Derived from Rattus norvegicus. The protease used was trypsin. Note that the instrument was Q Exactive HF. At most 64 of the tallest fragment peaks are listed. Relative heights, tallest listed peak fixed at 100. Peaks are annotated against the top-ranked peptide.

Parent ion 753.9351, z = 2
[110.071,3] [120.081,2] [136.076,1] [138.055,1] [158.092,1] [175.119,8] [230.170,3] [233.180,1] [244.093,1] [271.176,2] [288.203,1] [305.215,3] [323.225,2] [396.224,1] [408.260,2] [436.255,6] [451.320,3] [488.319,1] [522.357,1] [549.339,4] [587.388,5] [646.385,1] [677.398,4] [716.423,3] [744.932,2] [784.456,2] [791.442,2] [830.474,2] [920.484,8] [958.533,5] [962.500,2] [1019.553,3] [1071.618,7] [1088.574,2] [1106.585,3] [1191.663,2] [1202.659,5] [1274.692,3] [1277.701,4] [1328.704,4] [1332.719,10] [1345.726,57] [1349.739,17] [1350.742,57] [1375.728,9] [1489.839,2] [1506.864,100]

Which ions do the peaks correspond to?
175.119 [y1]; 288.203 [y2]; 488.319 [y4]; 587.388 [y5]; 830.474 [y7]; 958.533 [y8]; 1071.618 [y9]; 436.255 [b1]; 549.339 [b2]; 677.398 [b3]; 791.442 [b4]; 920.484 [b5]; 1019.553 [b6]; 1106.585 [b7]; 158.092 [y1-NH3]; 271.176 [y2-NH3]; 1088.574 [b7-H2O]; 408.260 [a1]; 744.932 [p-H2O²⁺]; 1506.864 [p]; 305.215 [tag ion]

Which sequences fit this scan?
[TMTpro]-MIQNEVSILR
Estimated probability: 99%

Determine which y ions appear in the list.
y1, y2, y4, y5, y7, y8 and y9.

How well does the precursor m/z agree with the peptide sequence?
Calculated m/z 753.9353 implies an error of -0.3 ppm.